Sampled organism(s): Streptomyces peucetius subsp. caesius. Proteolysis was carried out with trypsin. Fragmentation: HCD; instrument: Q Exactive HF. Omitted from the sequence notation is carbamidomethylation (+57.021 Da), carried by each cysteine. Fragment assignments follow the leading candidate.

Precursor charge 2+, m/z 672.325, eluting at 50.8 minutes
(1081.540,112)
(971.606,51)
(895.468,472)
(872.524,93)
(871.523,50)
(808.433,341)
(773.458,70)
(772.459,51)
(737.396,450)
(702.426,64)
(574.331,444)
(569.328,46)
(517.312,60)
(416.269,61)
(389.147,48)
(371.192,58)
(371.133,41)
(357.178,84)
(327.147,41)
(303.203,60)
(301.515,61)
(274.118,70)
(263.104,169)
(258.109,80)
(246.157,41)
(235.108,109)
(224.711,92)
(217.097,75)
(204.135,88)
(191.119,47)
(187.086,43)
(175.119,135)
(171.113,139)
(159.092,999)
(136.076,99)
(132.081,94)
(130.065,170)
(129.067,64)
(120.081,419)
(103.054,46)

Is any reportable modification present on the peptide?
No modifications to list.

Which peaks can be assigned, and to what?
120.081 (immonium F), 136.076 (immonium Y), 159.092 (immonium W), 175.119 (y1), 235.108 (a2), 246.157 (y2), 263.104 (b2), 274.118 (internal WS), 371.133 (internal DWS-18), 389.147 (internal DWS), 517.312 (y5), 574.331 (y6), 737.396 (y7), 808.433 (y8), 895.468 (y9), 1081.540 (y10)

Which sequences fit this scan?
FDWSAYGTGLAR [99%]
Another precursor seems to contribute: IGAEVVAGDILVGK/2 at m/z 670.89, with 171.113 (b2), 204.135 (y2), 303.203 (y3), 371.192 (b4), 569.328 (b6), 772.459 (y8), 871.523 (y9)